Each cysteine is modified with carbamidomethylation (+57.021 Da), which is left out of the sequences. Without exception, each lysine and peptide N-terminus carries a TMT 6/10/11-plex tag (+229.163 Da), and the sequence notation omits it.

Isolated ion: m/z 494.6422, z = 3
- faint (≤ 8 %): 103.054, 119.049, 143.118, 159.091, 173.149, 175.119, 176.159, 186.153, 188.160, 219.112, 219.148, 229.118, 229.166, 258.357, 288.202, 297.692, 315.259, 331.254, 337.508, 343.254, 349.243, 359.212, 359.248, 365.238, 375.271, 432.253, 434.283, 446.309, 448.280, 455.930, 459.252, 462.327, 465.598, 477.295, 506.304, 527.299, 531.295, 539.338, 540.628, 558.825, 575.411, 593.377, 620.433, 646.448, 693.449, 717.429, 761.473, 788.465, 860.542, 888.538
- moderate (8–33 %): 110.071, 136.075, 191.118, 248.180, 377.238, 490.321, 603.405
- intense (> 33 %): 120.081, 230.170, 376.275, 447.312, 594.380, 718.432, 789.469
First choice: FLLDAVFAK (secure)
Molecular formula: C67[13C]8H118N12[15N]2O16
Intensity explained: 82%
Backbone bonds with an ion: 8 of 8
Protein's organism: Mus musculus
Stretches of unproven order: none
Peak annotations: 120.08 [immonium F]; 191.12 [internal FA-CO]; 219.11 [internal FA]; 229.12 [internal LD]; 230.17 [tag ion]; 297.69 [y_3^2]; 349.24 [a_1]; 359.25 [y_1-NH3]; 376.28 [y_1]; 377.24 [b_1]; 447.31 [y_2]; 462.33 [a_2]; 490.32 [b_2]; 575.41 [a_3]; 594.38 [y_3]; 603.41 [b_3]; 693.45 [y_4]; 718.43 [b_4]; 761.47 [a_5]; 789.47 [b_5]; 860.54 [a_6]; 888.54 [b_6]

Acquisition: Material from Mus musculus was analysed. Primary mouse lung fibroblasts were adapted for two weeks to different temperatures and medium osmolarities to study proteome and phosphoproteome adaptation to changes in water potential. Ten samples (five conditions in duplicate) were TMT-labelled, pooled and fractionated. Sample details: material: primary lung fibroblasts; tmt channels: control, hypoosmotic, hyperosmotic, low temperature, high temperature (duplicates) mixed in one run. Enzyme: trypsin. Spectra were recorded on Q Exactive using HCD fragmentation.